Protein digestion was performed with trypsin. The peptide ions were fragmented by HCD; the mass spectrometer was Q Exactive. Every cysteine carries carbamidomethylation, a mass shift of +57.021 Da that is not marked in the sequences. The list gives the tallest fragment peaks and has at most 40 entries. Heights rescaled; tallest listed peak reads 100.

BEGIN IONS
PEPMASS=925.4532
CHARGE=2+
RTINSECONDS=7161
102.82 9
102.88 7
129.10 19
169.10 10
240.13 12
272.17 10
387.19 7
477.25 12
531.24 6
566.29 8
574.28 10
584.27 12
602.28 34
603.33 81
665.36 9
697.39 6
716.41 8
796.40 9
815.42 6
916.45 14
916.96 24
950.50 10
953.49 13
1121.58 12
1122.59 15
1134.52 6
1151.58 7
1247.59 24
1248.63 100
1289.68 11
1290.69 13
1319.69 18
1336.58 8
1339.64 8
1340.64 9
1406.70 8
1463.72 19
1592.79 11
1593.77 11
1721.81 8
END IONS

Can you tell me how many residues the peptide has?
Length: 17 residues.

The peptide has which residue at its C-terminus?
Arginine (R)

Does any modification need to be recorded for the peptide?
None to report.

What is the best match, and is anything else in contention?
KEEGSAPSNSFIPSFPR (very strong, 99%)

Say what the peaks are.
m/z 169.10: int. AP
m/z 240.13: b2-H2O
m/z 272.17: y2
m/z 387.19: b3
m/z 531.24: b5
m/z 574.28: a6
m/z 584.27: b6-H2O
m/z 602.28: b6
m/z 603.33: y5
m/z 716.41: y6
m/z 916.45: parent-H2O^2
m/z 916.96: parent-NH3^2
m/z 950.50: y8
m/z 1134.52: b11
m/z 1151.58: y10
m/z 1247.59: b12
m/z 1248.63: y11
m/z 1319.69: y12
m/z 1406.70: y13
m/z 1463.72: y14
m/z 1592.79: y15
m/z 1721.81: y16

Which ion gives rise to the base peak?
Peak at m/z 1248.63, assigned y11: the last 11 residues (PSNSFIPSFPR), charge 1+.

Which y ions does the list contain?
y2, y5, y6, y8, y10, y11, y12, y13, y14, y15 and y16.

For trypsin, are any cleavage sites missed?
Total missed: 1 (after K1).